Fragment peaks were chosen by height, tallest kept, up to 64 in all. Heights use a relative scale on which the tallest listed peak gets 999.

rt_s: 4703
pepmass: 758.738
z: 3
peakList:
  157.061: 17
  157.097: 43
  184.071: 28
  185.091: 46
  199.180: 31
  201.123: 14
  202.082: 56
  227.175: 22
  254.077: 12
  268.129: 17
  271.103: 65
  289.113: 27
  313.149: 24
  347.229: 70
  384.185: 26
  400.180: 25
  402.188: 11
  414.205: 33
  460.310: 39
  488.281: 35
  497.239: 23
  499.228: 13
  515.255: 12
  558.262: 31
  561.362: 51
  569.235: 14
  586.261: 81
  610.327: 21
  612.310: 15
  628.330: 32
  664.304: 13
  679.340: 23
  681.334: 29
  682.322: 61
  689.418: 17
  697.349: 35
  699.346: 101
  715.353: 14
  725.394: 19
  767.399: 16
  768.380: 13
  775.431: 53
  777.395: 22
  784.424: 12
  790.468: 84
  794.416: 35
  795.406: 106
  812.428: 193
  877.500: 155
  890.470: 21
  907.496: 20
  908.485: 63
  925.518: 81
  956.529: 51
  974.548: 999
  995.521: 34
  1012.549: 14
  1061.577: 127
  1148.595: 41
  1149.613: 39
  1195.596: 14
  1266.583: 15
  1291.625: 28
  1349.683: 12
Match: SPTNWLLLSNSSPSTQTLSLK
Match confidence: 99%
Also possible: none
Elemental formula: C100H164N26O34 | Theoretical neutral mass: 2273.1903 Da | Matched intensity: 86% | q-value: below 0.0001 | Protein's organism: Sordaria macrospora
Assigned peaks: 347.229: y3; 460.310: y4; 561.362: y5; 689.418: y6; 790.468: y7; 877.500: y8; 974.548: y9; 1061.577: y10; 1148.595: y11; 1349.683: y13; 185.091: b2; 400.180: b4; 586.261: b5; 699.346: b6; 812.428: b7; 925.518: b8; 1012.549: b9; 956.529: y9-H2O; 268.129: b3-H2O; 569.235: b5-NH3; 681.334: b6-H2O; 682.322: b6-NH3; 794.416: b7-H2O; 795.406: b7-NH3; 907.496: b8-H2O; 908.485: b8-NH3; 995.521: b9-NH3; 1195.596: b11-H2O; 157.097: a2; 558.262: a5; 184.071: int(SN-H2O); 199.180: int(LL-CO); 201.123: int(LS); 202.082: int(SN); 227.175: int(LL); 271.103: int(SNS-H2O); 289.113: int(SNS); 313.149: int(PTN); 499.228: int(PTNW); 612.310: int(PTNWL); 628.330: int(PSTQTL); 725.394: int(PTNWLL)

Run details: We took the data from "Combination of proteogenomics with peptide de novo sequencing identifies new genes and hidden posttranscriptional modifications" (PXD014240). The sample was sourced from Sordaria macrospora. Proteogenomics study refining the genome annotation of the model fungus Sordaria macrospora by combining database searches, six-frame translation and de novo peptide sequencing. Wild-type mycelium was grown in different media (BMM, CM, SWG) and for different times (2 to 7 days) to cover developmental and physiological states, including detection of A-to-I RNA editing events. Proteins were proteolysed with trypsin.